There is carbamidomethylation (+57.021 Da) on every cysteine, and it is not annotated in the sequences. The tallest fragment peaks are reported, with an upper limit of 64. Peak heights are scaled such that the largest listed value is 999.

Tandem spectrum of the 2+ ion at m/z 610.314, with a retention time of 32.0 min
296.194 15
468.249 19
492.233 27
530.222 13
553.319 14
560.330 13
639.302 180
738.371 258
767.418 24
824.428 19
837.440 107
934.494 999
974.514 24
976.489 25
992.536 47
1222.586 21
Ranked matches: {"DGIPVVFSTER": "99%"}
PTMs: none
Chemical formula: C54H86N14O18
Explained intensity: 88%
Backbone bonds with an ion: 5 of 10
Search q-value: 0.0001
Organism: Periconia digitata
Neutral mass: 1218.613 Da
Residues the ladder does not order: D1-I3, S8-R11
Fragment annotation:
934.494	y_8
738.371	y_6
639.302	y_5
837.440	y_7
492.233	y_4
296.194	internal-PVV

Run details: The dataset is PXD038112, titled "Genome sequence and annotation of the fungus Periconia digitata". The sample derives from Periconia digitata. Sample details: strain: Y3 (CNCM I-4278); material: mycelium. The proteins underwent trypsin digestion. The experiment used timsTOF Pro as its mass spectrometer.